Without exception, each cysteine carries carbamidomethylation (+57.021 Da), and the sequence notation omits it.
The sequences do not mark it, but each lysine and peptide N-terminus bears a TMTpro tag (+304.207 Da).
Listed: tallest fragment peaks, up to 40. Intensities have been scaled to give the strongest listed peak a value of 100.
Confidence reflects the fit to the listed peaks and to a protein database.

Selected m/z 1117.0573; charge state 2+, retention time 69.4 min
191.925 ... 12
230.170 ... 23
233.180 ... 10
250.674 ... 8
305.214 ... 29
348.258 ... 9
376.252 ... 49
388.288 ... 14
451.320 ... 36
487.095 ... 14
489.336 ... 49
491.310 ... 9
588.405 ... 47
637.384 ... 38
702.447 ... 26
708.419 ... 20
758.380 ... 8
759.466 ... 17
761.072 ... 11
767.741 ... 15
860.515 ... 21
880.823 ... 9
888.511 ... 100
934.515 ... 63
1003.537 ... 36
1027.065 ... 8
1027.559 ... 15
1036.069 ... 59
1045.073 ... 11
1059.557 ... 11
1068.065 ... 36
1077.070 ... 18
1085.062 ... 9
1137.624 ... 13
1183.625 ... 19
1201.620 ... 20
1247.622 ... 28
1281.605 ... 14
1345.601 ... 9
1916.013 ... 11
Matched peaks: 451.32 [y1+ +K]; 637.38 [y3+ +GE]; 708.42 [y4+ +A]; 934.52 [y6+ +PE]; 1345.60 [y9+ +PM(+15.99)S(+79.97)]; 376.25 [b1+ +A]; 489.34 [b2+ +L]; 588.41 [b3+ +V]; 702.45 [b4+ +N]; 759.47 [b5+ +G]; 888.51 [b6+ +E]; 1003.54 [y7-H3PO4+]; 1247.62 [y9-H3PO4+]; 1281.61 [y9-CH4SO+]; 1201.62 [b9-H3PO4+]; 348.26 [a1+]; 860.52 [a6+]; 1068.07 [p-H3PO4++]; 1085.06 [p-CH4SO++]; 305.21 [whole tag]
Plausible peptides:
1) ALVNGEPM(+15.99)S(+79.97)PEAGEK - 0.99
PTMs: oxidation on M8 and phosphorylation on S9
Molecular formula: C80[13C]14H156N19[15N]4O34PS
Calculated mass: 2232.0994 Da
Mass error: +0.3 ppm
Share of listed intensity explained: 69%
Bond coverage: 10 of 14
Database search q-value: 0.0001
Protein match: Serine/threonine-protein kinase LMTK3 (Lmtk3, Q5XJV6)
Species: Mus musculus
Measured neutral mass: 2232.100 Da

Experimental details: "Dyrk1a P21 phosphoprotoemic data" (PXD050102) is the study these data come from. The biological source of the sample is Mus musculus. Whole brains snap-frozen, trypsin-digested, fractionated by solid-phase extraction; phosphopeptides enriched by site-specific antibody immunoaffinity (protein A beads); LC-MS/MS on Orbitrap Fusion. Sample conditions: material: whole brain; time: postnatal day 21; extract: phosphopeptide immunoaffinity enrichment. Enzyme used for proteolysis: trypsin. Instrument: Orbitrap Fusion; fragmentation: HCD.